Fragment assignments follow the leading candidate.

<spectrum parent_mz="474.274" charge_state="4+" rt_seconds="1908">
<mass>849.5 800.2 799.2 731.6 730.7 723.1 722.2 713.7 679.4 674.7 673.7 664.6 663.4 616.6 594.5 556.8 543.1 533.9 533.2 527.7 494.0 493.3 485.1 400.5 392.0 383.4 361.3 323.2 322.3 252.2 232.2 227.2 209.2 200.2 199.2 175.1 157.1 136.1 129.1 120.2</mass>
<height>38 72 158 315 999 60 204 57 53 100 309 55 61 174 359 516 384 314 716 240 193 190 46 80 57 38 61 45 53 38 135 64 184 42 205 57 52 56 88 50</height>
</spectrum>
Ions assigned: y1 (175.1), y2 (232.2), y3 (361.3), y9²⁺ (493.3), y10²⁺ (543.1), y11²⁺ (616.6), y12²⁺ (673.7), y13²⁺ (730.7), y14²⁺ (799.2), y14³⁺ (533.2), y15³⁺ (556.8), y16³⁺ (594.5), b2 (227.2), b6 (663.4), y1-H2O (157.1), y10-H2O²⁺ (533.9), b2-H2O (209.2), a2 (199.2), imm. F (120.2)
First choice: ILAHNNFVGRLIGKEGR (0.99)
Mods: none | Chemical formula: C84H140N28O22 | Bond coverage: 11 of 16 | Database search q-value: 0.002 | Order taken from the database: G9-K14

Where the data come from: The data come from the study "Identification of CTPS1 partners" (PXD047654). Material from Homo sapiens was analysed. The sample: strain: HEK293T; material: cells; extract: GFP-Trap immunoprecipitate, on-bead tryptic digest. The peptides result from digestion with trypsin. These are HCD spectra acquired on Orbitrap Fusion. Expect fragment mass errors of up to 0.5 m/z.